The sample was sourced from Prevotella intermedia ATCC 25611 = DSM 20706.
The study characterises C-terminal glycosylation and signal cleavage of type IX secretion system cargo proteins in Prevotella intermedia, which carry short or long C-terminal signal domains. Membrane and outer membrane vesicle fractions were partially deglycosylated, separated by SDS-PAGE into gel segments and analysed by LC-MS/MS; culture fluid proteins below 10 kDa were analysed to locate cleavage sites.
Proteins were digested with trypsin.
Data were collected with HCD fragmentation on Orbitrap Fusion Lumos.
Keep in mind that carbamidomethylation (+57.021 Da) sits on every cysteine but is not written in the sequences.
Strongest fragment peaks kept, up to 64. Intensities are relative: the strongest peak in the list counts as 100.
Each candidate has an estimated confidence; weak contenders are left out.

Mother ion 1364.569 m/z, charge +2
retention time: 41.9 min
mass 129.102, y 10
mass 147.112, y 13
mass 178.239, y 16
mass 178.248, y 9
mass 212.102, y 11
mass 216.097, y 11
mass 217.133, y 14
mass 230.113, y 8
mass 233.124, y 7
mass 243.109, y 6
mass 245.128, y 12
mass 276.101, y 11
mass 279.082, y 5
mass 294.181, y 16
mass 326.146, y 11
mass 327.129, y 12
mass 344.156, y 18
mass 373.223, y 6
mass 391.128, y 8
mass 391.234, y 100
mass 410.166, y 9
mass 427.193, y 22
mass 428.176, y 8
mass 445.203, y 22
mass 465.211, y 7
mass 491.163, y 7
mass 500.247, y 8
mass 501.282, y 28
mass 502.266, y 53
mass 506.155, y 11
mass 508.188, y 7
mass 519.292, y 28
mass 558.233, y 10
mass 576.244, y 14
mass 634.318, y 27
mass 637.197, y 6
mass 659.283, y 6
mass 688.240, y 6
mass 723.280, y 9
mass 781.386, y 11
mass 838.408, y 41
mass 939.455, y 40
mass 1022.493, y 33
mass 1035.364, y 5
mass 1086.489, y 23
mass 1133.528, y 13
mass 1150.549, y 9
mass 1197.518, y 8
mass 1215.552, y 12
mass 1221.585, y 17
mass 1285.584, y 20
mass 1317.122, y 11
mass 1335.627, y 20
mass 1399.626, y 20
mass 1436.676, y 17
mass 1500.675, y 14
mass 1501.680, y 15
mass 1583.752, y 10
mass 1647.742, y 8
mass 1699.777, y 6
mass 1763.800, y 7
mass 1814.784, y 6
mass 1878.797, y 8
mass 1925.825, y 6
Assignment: TNQTMM[Oxidation]QDDFTNAQM[Oxidation]TGFDQPFK
Assignment confidence: 0.99
Modified residues: oxidation on M6 and oxidation on M15; Explained intensity: 85%; Neutral mass: 2727.123 Da; Order not shown by the fragments: T1-N2, Q7-D9, A13-Q14
Peak annotations:
y3 391.234
y4-NH3 502.266
y7 838.408
y8 939.455
y9-CH4SO 1022.493
y4-H2O 501.282
y4 519.292
y5 634.318
y9 1086.489
b4-H2O 427.193
b4 445.203
y12-CH4SO 1335.627
y11 1285.584
y12 1399.626
b3 344.156
y11-CH4SO 1221.585
y13-CH4SO 1436.676
y2 294.181
y13 iso1 1501.680
y13 1500.675
internal PF-CO 217.133
b5 576.244
y1 147.112
internal PF 245.128
b3-NH3 327.129
internal M[Oxidation]QDD 506.155
b2 216.097
internal QT-H2O 212.102
y6 781.386
internal M[Oxidation]Q 276.101
b3-H2O 326.146
b5-H2O 558.233
y14-CH4SO 1583.752
y1-H2O 129.102
y10-CH4SO 1150.549
b6 723.280
internal M[Oxidation]QD 391.128
b4-NH3 428.176
internal QT 230.113
y10-NH3 1197.518
y14 1647.742
internal QTMM[Oxidation] 508.188
y3-H2O 373.223
b6-CH4SO 659.283
internal NQ 243.109
internal MM[Oxidation] 279.082